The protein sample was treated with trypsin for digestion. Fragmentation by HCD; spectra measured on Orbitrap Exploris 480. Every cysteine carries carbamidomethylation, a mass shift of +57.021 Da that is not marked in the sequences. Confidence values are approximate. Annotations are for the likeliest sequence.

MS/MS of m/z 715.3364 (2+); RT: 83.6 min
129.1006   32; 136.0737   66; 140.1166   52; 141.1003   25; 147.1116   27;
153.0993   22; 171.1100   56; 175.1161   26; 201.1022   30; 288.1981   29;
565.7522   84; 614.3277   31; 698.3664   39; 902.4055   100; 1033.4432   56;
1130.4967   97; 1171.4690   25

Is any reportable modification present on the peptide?
No, none to report.

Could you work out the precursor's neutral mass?
Multiplying (m/z − 1.00728) by 2 gives a neutral mass of 1428.658 Da.

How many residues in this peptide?
11 residues in total.

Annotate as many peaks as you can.
| m/z | ion |
|---|---|
| 175.1161 | y1 +R |
| 288.1981 | y2 +L |
| 902.4055 | y6 |
| 1033.4432 | y7 +M |
| 1130.4967 | y8 +P |
| 565.7522 | y8++ |
| 171.1100 | b2 +LG |
| 153.0993 | b2-H2O |
| 136.0737 | Imm-Y |

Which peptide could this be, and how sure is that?
1. LGEPMCQYYLR: 99%